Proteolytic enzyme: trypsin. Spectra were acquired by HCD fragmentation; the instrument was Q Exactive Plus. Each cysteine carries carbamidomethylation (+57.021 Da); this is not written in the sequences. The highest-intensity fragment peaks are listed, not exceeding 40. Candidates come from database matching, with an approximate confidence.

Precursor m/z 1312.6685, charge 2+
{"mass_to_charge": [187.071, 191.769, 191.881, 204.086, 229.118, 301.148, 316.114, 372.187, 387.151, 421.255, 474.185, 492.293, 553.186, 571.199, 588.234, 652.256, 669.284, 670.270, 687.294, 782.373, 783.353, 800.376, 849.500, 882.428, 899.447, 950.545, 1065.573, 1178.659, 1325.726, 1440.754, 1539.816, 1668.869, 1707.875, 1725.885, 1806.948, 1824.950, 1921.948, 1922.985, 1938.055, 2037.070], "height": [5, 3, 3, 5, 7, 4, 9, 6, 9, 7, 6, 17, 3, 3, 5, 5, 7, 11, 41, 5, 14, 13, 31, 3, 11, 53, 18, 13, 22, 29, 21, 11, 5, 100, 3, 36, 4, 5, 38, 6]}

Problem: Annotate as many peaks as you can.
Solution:
y3 +FVR: 421.255
y4 +A: 492.293
y7 +PFI: 849.500
y8 +T: 950.545
y9 +D: 1065.573
y10 +L: 1178.659
y11 +F: 1325.726
y12 +D: 1440.754
y13 +V: 1539.816
y14 +E: 1668.869
y15 +G: 1725.885
y16 +V: 1824.950
y17 +L: 1938.055
b2 +DA: 187.071
b3 +E: 316.114
b4 +A: 387.151
b5 +S: 474.185
b7 +NV: 687.294
b8 +L: 800.376
b9 +V: 899.447
y15-18: 1707.875
y16-18: 1806.948
b6-17: 571.199
b7-18: 669.284
b7-17: 670.270
b8-18: 782.373
b8-17: 783.353
b9-17: 882.428
int EV: 229.118
int SNV: 301.148
int ASNV: 372.187

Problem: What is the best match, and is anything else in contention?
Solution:
1) DAEASNVLVGEVDFLDTPFIAFVR (confidence 0.99)